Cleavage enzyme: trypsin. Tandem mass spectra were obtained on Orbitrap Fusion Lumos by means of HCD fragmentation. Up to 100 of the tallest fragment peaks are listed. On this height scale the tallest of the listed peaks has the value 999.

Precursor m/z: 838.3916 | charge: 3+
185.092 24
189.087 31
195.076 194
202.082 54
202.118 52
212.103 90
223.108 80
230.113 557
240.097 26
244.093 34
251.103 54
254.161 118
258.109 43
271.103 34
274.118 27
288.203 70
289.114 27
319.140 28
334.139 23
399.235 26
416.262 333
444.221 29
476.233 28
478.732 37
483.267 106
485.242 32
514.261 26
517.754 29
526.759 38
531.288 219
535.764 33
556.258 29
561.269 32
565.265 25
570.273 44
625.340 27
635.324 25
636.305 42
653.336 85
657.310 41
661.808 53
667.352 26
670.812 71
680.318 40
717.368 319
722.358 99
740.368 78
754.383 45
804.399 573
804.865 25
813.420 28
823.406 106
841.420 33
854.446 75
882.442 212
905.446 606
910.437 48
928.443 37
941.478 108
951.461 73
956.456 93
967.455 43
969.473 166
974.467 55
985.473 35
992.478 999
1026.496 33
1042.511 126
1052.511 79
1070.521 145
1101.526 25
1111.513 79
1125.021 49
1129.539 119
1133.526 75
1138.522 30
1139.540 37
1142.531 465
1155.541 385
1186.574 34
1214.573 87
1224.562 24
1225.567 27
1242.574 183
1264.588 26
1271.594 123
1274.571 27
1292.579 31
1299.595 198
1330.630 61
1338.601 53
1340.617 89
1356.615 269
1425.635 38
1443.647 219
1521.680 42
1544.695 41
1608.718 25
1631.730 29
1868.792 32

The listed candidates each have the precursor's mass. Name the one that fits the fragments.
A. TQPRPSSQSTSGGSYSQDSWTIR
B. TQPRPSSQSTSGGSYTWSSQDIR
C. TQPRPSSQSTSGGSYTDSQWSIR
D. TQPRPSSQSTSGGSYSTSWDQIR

Chosen: D (TQPRPSSQSTSGGSYSTSWDQIR).

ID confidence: almost certain
Peak annotations: 185.092: PS internal; 189.087: ST internal; 202.082: SGG internal; 202.118: a2+; 212.103: b2-H2O+; 223.108: SY-CO internal; 230.113: b2+; 244.093: DQ internal; 251.103: SY internal; 254.161: PR internal; 274.118: SW internal; 288.203: y2+; 289.114: SGGS internal; 399.235: y3-NH3+; 416.262: y3+; 444.221: y7-H2O++; 476.233: b9-H2O++; 483.267: b4+; 485.242: b9++; 514.261: y4-NH3+; 526.759: b10-H2O++; 531.288: y4+; 535.764: b10++; 570.273: b11-H2O++; 636.305: b13++; 653.336: PRPSSQ internal; 667.352: b6+; 670.812: b14-H2O++; 717.368: y5+; 754.383: b7+; 804.399: y6+; 804.865: b16++; 854.446: a8+; 882.442: b8+; 905.446: y7+; 941.478: a9+; 951.461: b9-H2O+; 969.473: b9+; 974.467: y8-H2O+; 992.478: y8+; 1052.511: b10-H2O+; 1070.521: b10+; 1133.526: y21-H2O++; 1138.522: y9-NH3+; 1139.540: b11-H2O+; 1142.531: y21++; 1155.541: y9+; 1186.574: a12+; 1214.573: b12+; 1224.562: y10-H2O+; 1225.567: y10-H2O+ isotope; 1242.574: y10+; 1271.594: b13+; 1299.595: y11+; 1338.601: y12-H2O+; 1340.617: b14-H2O+; 1356.615: y12+; 1425.635: y13-H2O+; 1443.647: y13+; 1521.680: b15+; 1544.695: y14+; 1608.718: b16+; 1631.730: y15+